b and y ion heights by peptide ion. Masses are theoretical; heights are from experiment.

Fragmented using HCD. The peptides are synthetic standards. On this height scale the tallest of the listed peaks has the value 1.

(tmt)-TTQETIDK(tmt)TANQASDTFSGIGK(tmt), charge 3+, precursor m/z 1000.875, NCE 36
331.218 -> 0.310 b1
376.276 -> 0.340 y1
432.266 -> 0.180 b2
433.297 -> 0.970 y2
546.381 -> 0.200 y3
560.324 -> 0.250 b3
603.403 -> 0.590 y4
688.395 -> 0.280 b8++
689.367 -> 0.400 b4
690.435 -> 0.700 y5
738.919 -> 0.320 b9++
774.438 -> 0.300 b10++
790.414 -> 0.340 b5
831.459 -> 0.570 b11++
837.503 -> 0.450 y6
895.488 -> 0.670 b12++
903.498 -> 0.240 b6
931.007 -> 0.430 b13++
938.551 -> 0.840 y7
974.523 -> 0.220 b14++
992.049 -> 0.850 y15++
1018.525 -> 1.000 b7
1032.036 -> 0.800 b15++
1049.563 -> 0.130 y16++
1053.578 -> 0.260 y8
1082.560 -> 0.240 b16++
1106.105 -> 0.080 y17++
1140.610 -> 0.480 y9
1156.094 -> 0.110 b17++
1156.629 -> 0.200 y18++
1199.611 -> 0.090 b18++
1211.647 -> 0.390 y10
1221.150 -> 0.100 y19++
1228.121 -> 0.240 b19++
1284.663 -> 0.130 b20++
1285.179 -> 0.130 y20++
1313.174 -> 0.070 b21++
1335.703 -> 0.140 y21++
1339.706 -> 0.130 y11
1375.783 -> 0.070 b8
1453.748 -> 0.140 y12
1524.786 -> 0.140 y13
1625.833 -> 0.120 y14
1661.911 -> 0.050 b11

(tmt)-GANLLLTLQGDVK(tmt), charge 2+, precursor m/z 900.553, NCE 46
287.192 -> 0.230 b1
358.229 -> 0.280 b2
376.276 -> 0.260 y1
472.272 -> 1.000 b3
475.344 -> 0.300 y2
495.295 -> 0.010 y7++
585.356 -> 0.600 b4
590.371 -> 0.030 y3
647.393 -> 0.070 y4
698.440 -> 0.350 b5
757.461 -> 0.010 y12++
775.451 -> 0.030 y5
811.524 -> 0.110 b6
888.535 -> 0.020 y6
912.572 -> 0.040 b7
989.583 -> 0.020 y7

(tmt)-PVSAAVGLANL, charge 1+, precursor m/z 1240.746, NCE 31
317.182 -> 0.010 y3
327.223 -> 0.010 b1
426.291 -> 0.300 b2
513.323 -> 0.280 b3
584.361 -> 0.490 b4
586.356 -> 0.020 y6
655.398 -> 1.000 b5
754.466 -> 0.790 b6
811.488 -> 0.570 b7
924.572 -> 0.460 b8
995.609 -> 0.310 b9
1109.652 -> 0.130 b10

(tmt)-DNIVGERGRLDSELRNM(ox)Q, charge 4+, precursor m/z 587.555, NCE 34
147.076 -> 0.083 y1
345.197 -> 0.083 b1
409.565 -> 0.042 b9+++
459.240 -> 0.250 b2
485.602 -> 1.000 b11+++
507.283 -> 0.208 b7++
557.627 -> 0.125 b13+++
572.324 -> 0.500 b3
595.322 -> 0.042 b14+++
647.355 -> 0.083 b15+++
893.415 -> 0.083 y7

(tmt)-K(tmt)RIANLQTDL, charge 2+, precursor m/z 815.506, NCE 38
132.102 -> 0.010 y1
247.129 -> 0.040 y2
348.177 -> 0.010 y3
521.350 -> 0.180 b5++
577.892 -> 0.180 b6++
587.428 -> 0.040 b1
641.922 -> 0.340 b7++
692.445 -> 0.110 b8++
743.529 -> 0.010 b2
749.959 -> 1.000 b9++
927.650 -> 0.020 b4
1041.693 -> 0.020 b5
1043.584 -> 0.020 y9
1154.777 -> 0.020 b6
1282.836 -> 0.020 b7

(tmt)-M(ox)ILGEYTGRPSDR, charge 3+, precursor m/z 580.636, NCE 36
175.119 -> 1.000 y1
237.619 -> 0.050 y4++
290.146 -> 0.020 y2
315.670 -> 0.010 y5++
344.180 -> 0.060 y6++
377.206 -> 0.070 b1
394.704 -> 0.030 y7++
474.231 -> 0.440 y4
476.236 -> 0.510 y8++
490.290 -> 0.100 b2
540.757 -> 0.010 y9++
569.268 -> 0.080 y10++
603.374 -> 0.050 b3
625.810 -> 0.140 y11++
633.839 -> 0.030 b9++
682.366 -> 0.200 b10++
687.353 -> 0.020 y6
783.395 -> 0.110 b12++
788.401 -> 0.020 y7
789.438 -> 0.150 b5
951.464 -> 0.010 y8
952.501 -> 0.030 b6
1137.528 -> 0.010 y10
1363.696 -> 0.020 y12

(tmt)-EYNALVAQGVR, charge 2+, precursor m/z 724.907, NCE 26
175.119 -> 0.780 y1
359.213 -> 1.000 b1
459.267 -> 0.130 y4
522.276 -> 0.360 b2
530.305 -> 0.370 y5
629.373 -> 0.250 y6
636.319 -> 0.320 b3
707.356 -> 0.470 b4
742.457 -> 0.300 y7
813.494 -> 0.350 y8
820.440 -> 0.780 b5
919.509 -> 0.850 b6
927.537 -> 0.440 y9
990.546 -> 0.460 b7
1090.600 -> 0.970 y10
1175.626 -> 0.240 b9
1274.694 -> 0.390 b10

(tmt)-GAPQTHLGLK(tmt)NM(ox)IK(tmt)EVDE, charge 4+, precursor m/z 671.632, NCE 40
148.060 -> 0.030 y1
263.087 -> 0.040 y2
287.192 -> 0.100 b1
358.229 -> 1.000 b2
411.227 -> 0.360 b6++
455.282 -> 0.060 b3
467.769 -> 0.080 b7++
487.970 -> 0.040 b10+++
496.280 -> 0.110 b8++
525.984 -> 0.050 b11+++
552.822 -> 0.030 b9++
574.996 -> 0.010 b12+++
583.340 -> 0.490 b4
684.388 -> 0.500 b5
731.451 -> 0.010 b10++
788.472 -> 0.020 b11++
821.447 -> 0.050 b6
848.456 -> 0.070 y5
875.495 -> 0.030 y11++
932.037 -> 0.020 y12++
934.531 -> 0.010 b7
961.540 -> 0.020 y6

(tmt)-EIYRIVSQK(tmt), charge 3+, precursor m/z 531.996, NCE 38
359.213 -> 0.333 b1
376.276 -> 0.556 y1
396.234 -> 0.444 b4++
472.297 -> 0.556 b2
504.334 -> 0.333 y2
591.366 -> 1.000 y3
609.856 -> 0.111 b8++
618.387 -> 0.333 y8++
635.360 -> 0.222 b3
690.435 -> 0.444 y4
803.519 -> 0.222 y5

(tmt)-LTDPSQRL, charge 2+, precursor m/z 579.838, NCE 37
343.254 -> 0.080 b1
444.302 -> 0.040 b2
514.290 -> 0.030 b7++
559.329 -> 1.000 b3
600.346 -> 0.940 y5
656.382 -> 0.010 b4
743.414 -> 0.040 b5
816.421 -> 0.020 y7
871.472 -> 0.020 b6

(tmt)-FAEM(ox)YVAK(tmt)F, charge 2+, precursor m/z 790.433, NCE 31
377.239 -> 0.702 b1
448.276 -> 0.489 b2
523.344 -> 0.468 y2
577.318 -> 0.862 b3
594.381 -> 1.000 y3
693.450 -> 0.511 y4
707.894 -> 0.745 b8++
724.354 -> 0.170 b4
856.513 -> 0.489 y5
887.417 -> 0.234 b5
986.485 -> 0.266 b6
1003.548 -> 0.128 y6
1057.523 -> 0.192 b7
1132.591 -> 0.128 y7
1203.628 -> 0.266 y8

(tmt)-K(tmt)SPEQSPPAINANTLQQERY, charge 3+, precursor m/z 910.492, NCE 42
182.081 -> 0.030 y1
294.218 -> 0.110 b1++
337.734 -> 0.280 b2++
338.182 -> 0.280 y2
386.260 -> 0.030 b3++
450.781 -> 1.000 b4++
467.225 -> 0.060 y3
469.241 -> 0.040 y7++
514.811 -> 0.880 b5++
558.327 -> 0.620 b6++
587.428 -> 0.530 b1
595.283 -> 0.120 y4
606.853 -> 0.250 b7++
655.379 -> 0.060 b8++
674.460 -> 0.250 b2
690.898 -> 0.180 b9++
723.342 -> 0.150 y5
747.440 -> 0.020 b10++
807.915 -> 0.040 y14++
836.426 -> 0.120 y6
900.555 -> 0.260 b4
937.474 -> 0.110 y7
1028.614 -> 0.230 b5
1051.517 -> 0.130 y8
1115.646 -> 0.130 b6
1122.554 -> 0.130 y9
1236.597 -> 0.230 y10
1349.681 -> 0.100 y11
1420.718 -> 0.070 y12
1517.771 -> 0.170 y13
1614.823 -> 0.060 y14
1701.855 -> 0.020 y15